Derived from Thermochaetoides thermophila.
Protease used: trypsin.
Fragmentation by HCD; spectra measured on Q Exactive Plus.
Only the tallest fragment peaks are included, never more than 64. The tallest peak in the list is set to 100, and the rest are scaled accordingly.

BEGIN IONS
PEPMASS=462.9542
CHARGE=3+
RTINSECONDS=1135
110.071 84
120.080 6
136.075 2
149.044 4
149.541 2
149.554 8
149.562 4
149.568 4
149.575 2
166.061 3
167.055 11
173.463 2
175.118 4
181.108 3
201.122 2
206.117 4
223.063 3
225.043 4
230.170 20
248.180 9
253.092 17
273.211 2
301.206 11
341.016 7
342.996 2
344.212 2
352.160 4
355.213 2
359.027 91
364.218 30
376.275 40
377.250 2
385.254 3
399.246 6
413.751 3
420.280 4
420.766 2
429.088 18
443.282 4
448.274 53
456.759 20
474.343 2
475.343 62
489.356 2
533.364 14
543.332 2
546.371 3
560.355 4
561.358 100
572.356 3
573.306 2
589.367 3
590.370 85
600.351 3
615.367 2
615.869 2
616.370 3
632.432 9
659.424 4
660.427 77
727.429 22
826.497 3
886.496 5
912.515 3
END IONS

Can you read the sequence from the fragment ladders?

For the precursor at m/z 462.9542 in charge state 3+, the neutral mass is 1385.841 Da.

From the C-terminus, the y series, with water plus one proton (19.018) as its origin:
y1 376.275: +357.257 = K(+229.16)
y2 475.343: +99.068 = V
y3 590.370: +115.027 = perhaps D
y4 727.429: +137.059 = H
y5 826.497: +99.068 = V
The whole peptide (MH+) lies 560.35 above the last y ion, matching unidentified residues

b series, read from the N-terminus, starting from a proton (1.007):
b1 301.206: +300.199 = A with the terminal +229.16
b2 448.274: +147.068 = F
b3 561.358: +113.084 = L/I
b4 660.427: +99.069 = V
b6 912.515: +252.088 = a gap (could be D + H, in either order)
Last b ion to MH+ minus water: 456.32 = a gap (could be K(+229.16) + V, in either order)

The steps fix (+229.16)-AFLVH<gap 115.027>VK(+229.16), where a mass stands for residues that they leave open. L stands for leucine or isoleucine, which have the same mass.

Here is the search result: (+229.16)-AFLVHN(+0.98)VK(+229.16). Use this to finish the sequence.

The gap of 115.027 is N(+0.98), calculated 115.027.
Calculated mass 1385.844 Da; observed 1385.841 Da.

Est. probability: 99%
Fragment assignments: 376.275: y1; 475.343: y2; 590.370: y3; 727.429: y4; 364.218: y4²⁺; 826.497: y5; 413.751: y5²⁺; 301.206: b1; 448.274: b2; 561.358: b3; 660.427: b4; 399.246: b5²⁺; 912.515: b6; 456.759: b6²⁺; 572.356: y3-H2O; 273.211: a1; 420.280: a2; 533.364: a3; 632.432: a4; 253.092: int(HN(+0.98)); 352.160: int(VHN(+0.98)); 110.071: imm(H); 120.080: imm(F); 230.170: tag ion